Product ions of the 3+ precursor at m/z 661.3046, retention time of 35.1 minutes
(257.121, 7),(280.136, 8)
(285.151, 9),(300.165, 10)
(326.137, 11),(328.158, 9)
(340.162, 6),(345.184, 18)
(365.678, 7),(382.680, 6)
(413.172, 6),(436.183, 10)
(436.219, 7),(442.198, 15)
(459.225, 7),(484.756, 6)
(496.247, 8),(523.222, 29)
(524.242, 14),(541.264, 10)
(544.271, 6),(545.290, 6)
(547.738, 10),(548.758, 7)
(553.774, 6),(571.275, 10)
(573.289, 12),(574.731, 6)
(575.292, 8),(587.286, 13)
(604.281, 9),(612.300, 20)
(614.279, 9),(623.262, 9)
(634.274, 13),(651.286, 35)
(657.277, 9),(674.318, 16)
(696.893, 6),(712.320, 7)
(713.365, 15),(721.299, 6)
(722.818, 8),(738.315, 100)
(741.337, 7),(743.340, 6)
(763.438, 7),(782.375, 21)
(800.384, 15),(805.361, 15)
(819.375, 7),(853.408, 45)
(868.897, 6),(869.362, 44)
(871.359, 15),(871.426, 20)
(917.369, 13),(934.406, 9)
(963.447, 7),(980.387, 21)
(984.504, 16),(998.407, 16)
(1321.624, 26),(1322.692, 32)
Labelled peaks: 523.222 -> y4, 651.286 -> y5 +Q, 738.315 -> y6 +S, 869.362 -> y7 +M, 998.407 -> y8 +E, 257.121 -> b3 +AAN, 328.158 -> b4 +A, 442.198 -> b6 +GG, 541.264 -> b7 +V, 612.300 -> b8 +A, 713.365 -> b9 +T, 800.384 -> b10 +S, 871.426 -> b11 +A, 984.504 -> b12 +L, 345.184 -> y3-64, 459.225 -> y4-64, 587.286 -> y5-64, 634.274 -> y5-17, 674.318 -> y6-64, 721.299 -> y6-17, 805.361 -> y7-64, 980.387 -> y8-18, 547.738 -> y9-17^2+, 712.320 -> y13-18^2+, 819.375 -> y16-17^2+, 524.242 -> b7-17, 782.375 -> b10-18, 853.408 -> b11-18, 300.165 -> a4
Possible identities:
#1 AANAGGVATSALEMSQNSM[Oxidation]R (confidence 0.99)
Modifications: oxidation on M19 | Matched intensity: 64% | Bond coverage: 13 of 19 | Neutral mass: 1980.892 Da

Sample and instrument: Protein digestion was performed with trypsin.